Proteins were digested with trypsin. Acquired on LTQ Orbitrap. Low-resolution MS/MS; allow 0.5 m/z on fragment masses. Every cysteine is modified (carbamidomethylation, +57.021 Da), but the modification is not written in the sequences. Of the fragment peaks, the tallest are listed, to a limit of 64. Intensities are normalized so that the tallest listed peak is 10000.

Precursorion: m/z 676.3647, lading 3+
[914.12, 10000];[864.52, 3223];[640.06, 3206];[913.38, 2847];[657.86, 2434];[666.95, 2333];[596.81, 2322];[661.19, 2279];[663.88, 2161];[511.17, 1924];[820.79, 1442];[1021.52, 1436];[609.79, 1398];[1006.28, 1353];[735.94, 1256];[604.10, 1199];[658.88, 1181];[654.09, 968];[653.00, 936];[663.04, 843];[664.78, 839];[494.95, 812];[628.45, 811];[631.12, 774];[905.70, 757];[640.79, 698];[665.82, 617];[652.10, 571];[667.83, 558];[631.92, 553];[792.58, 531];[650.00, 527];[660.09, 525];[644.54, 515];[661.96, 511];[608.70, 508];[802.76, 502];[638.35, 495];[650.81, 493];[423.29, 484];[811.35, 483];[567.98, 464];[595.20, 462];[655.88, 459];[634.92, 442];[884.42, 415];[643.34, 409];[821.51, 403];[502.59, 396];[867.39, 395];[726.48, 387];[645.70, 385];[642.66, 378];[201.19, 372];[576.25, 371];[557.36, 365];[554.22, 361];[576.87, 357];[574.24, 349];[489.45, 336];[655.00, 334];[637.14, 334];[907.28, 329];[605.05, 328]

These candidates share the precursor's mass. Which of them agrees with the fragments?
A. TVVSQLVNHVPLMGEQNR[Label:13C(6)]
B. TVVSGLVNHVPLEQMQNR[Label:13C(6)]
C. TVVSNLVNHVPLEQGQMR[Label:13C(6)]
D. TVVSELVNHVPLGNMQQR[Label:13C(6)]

Answer: B

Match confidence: almost certain
Interpreted peaks: b2 at 201.19; y3 at 423.29; b10-H2O(2+) at 494.95; y8(2+) at 511.17; y4 at 554.22; b6 at 557.36; y16(3+) at 609.79; a7 at 628.45; b7-H2O at 638.35; y12(2+) at 735.94; y13(2+) at 792.58; y6 at 811.35; y14(2+) at 820.79; y15(2+) at 864.52; y16(2+) at 914.12; y8 at 1021.52